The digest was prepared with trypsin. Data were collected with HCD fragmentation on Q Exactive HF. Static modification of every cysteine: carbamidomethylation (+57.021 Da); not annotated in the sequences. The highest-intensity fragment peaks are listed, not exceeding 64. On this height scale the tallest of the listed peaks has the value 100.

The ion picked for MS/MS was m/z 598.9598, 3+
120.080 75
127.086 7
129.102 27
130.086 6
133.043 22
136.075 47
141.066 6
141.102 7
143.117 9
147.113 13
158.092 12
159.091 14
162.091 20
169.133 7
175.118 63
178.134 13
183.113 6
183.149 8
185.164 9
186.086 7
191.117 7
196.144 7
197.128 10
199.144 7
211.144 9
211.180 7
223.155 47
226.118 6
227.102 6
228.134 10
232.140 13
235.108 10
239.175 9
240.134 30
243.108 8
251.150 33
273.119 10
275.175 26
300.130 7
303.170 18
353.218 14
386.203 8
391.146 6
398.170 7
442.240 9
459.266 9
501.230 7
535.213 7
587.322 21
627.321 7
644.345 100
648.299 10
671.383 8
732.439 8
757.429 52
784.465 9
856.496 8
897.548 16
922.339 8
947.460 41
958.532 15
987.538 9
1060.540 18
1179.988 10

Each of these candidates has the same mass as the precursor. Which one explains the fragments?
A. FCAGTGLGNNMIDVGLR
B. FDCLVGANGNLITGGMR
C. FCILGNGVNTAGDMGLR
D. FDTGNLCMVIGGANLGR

Answer: D

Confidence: 99%
Explained peaks: 644.345 = y7, 120.080 = imm. F, 175.118 = y1, 757.429 = y8, 133.043 = imm. C(cam), 587.322 = y6, 232.140 = y2, 158.092 = y1-NH3, 228.134 = int IGG, 648.299 = b6, 235.108 = a2, 273.119 = int TGN, 987.538 = y10, 459.266 = y4, 442.240 = y4-NH3, 922.339 = b8-NH3, 386.203 = int TGNL, 856.496 = y9, 243.108 = int GAN, 300.130 = int GGAN, 186.086 = int GGA, 535.213 = b5, 627.321 = y7-NH3, 391.146 = int CMV